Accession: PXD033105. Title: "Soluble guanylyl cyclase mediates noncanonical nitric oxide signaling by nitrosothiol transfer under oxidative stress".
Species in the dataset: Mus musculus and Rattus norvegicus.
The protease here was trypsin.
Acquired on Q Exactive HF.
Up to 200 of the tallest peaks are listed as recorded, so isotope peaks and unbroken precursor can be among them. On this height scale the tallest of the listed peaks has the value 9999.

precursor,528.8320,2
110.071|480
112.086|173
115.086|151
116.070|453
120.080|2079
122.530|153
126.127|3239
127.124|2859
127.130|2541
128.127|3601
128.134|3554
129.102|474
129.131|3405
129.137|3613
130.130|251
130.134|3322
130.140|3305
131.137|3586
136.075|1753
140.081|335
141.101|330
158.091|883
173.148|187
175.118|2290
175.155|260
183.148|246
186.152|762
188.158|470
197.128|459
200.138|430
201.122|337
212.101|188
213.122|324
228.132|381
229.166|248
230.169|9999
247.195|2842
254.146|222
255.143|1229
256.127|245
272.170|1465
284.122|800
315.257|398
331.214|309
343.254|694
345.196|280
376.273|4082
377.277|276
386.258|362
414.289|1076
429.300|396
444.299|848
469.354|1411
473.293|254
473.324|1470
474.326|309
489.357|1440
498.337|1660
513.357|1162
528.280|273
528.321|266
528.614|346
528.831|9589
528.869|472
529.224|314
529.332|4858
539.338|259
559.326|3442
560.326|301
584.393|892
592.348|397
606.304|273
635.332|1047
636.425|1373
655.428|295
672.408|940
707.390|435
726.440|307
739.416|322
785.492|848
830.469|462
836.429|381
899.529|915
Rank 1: [+229.1629]-TLDIIPR - near certain, 99%
Modifications: a TMT 6/10/11-plex tag on the N-terminus
Precursor error: -4.5 ppm
Precursor neutral mass: 1055.649 Da
Residues the ladder does not order: none
Fragment annotation: 175.118 (y1 +R), 272.170 (y2 +P), 498.337 (y4 +II), 726.440 (y6 +LD), 331.214 (b1 +[+229.1629]-T), 444.299 (b2 +L), 559.326 (b3 +D), 672.408 (b4 +I), 785.492 (b5 +I), 158.091 (y1-NH3), 255.143 (y2-NH3), 528.831 (p++), 112.086 (Imm-R-NH3), 230.169 (whole tag), 126.127 (tag reporter), 127.124 (tag reporter), 127.130 (tag reporter), 128.127 (tag reporter), 128.134 (tag reporter), 129.131 (tag reporter), 129.137 (tag reporter), 130.130 (tag reporter), 130.134 (tag reporter), 130.140 (tag reporter), 131.137 (tag reporter), 529.332 (p++ isotope), 560.326 (b3 isotope)